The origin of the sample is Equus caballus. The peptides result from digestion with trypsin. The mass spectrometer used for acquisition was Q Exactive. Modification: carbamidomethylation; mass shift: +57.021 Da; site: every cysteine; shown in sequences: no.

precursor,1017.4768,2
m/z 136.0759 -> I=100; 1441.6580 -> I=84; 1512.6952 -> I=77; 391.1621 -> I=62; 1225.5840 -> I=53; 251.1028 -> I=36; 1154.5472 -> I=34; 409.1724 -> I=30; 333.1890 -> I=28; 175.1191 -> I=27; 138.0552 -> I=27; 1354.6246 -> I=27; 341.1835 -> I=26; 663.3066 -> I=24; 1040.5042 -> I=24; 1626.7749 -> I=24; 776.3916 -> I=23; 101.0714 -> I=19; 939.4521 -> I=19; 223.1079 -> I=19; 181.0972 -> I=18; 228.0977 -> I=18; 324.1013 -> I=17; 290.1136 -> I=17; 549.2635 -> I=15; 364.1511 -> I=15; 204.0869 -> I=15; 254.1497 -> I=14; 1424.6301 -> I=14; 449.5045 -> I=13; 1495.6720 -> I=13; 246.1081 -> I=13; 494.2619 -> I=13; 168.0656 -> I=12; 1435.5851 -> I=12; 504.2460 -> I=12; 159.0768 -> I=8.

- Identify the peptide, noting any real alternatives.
  YSGTIASEANTYLNSEGTR
Certainty: 99%
Competing matches: -

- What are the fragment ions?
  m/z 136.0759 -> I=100 immonium Y; 1441.6580 -> I=84 y(13); 1512.6952 -> I=77 y(14); 391.1621 -> I=62 b(4)-H2O; 1225.5840 -> I=53 y(11); 251.1028 -> I=36 b(2); 1154.5472 -> I=34 y(10); 409.1724 -> I=30 b(4); 333.1890 -> I=28 y(3); 175.1191 -> I=27 y(1); 138.0552 -> I=27 ?; 1354.6246 -> I=27 y(12); 341.1835 -> I=26 ?; 663.3066 -> I=24 y(6); 1040.5042 -> I=24 y(9); 1626.7749 -> I=24 ?; 776.3916 -> I=23 y(7); 101.0714 -> I=19 ?; 939.4521 -> I=19 y(8); 223.1079 -> I=19 a(2); 181.0972 -> I=18 ?; 228.0977 -> I=18 internal-SGT-H2O; 324.1013 -> I=17 ?; 290.1136 -> I=17 b(3)-H2O; 549.2635 -> I=15 y(5); 364.1511 -> I=15 ?; 204.0869 -> I=15 ?; 254.1497 -> I=14 ?; 1424.6301 -> I=14 y(13)-NH3; 449.5045 -> I=13 ?; 1495.6720 -> I=13 y(14)-NH3; 246.1081 -> I=13 internal-SGT; 494.2619 -> I=13 ?; 168.0656 -> I=12 ?; 1435.5851 -> I=12 ?; 504.2460 -> I=12 b(5)-H2O; 159.0768 -> I=8 internal-GT.